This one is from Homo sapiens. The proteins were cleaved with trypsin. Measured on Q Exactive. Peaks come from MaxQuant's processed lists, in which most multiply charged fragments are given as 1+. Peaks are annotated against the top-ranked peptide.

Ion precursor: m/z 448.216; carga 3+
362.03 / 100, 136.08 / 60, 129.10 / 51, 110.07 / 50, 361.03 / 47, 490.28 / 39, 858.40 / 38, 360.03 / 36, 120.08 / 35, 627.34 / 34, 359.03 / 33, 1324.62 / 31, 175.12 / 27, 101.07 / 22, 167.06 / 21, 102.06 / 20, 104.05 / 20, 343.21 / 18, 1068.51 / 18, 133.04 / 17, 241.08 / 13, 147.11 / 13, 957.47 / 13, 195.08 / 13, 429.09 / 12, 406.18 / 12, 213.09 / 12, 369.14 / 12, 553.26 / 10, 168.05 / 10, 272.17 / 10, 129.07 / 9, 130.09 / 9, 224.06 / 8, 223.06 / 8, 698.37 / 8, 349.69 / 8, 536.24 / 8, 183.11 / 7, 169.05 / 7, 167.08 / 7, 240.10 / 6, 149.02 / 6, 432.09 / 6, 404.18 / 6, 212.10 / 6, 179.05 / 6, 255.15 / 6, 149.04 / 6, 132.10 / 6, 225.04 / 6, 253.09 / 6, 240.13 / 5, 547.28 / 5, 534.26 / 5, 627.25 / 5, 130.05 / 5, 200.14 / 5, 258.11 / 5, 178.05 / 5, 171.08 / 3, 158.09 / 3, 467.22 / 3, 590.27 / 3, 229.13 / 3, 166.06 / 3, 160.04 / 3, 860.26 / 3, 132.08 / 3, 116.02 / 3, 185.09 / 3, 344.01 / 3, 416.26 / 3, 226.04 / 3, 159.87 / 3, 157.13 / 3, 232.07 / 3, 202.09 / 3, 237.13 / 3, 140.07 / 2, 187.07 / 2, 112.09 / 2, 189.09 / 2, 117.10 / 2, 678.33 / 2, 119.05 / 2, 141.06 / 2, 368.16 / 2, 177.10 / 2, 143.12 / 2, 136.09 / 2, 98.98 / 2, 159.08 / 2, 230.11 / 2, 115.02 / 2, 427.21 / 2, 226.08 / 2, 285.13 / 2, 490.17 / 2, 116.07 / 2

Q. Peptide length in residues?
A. Residue count: 11.

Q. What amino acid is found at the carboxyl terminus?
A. Arginine, symbol R.

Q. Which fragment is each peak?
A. imm H at 110.07, y4 at 490.28, y7 at 858.40, imm F at 120.08, y5 at 627.34, y1 at 175.12, a1 at 101.07, imm E at 102.06, y3 at 343.21, y9-17 at 1068.51, imm C(cam) at 133.04, b2-17 at 241.08, y8 at 957.47, b3-17 at 369.14, y2 at 272.17, y6 at 698.37, y6^2+ at 349.69, b9^2+ at 536.24, b2-18 at 240.10, y2-17 at 255.15, b2 at 258.11, y1-17 at 158.09, b4-18 at 467.22, imm R-17 at 112.09, b3-18 at 368.16, a2 at 230.11, internal AHFA at 427.21

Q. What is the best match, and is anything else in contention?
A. QEQVC(cam)AHFAPR (99%)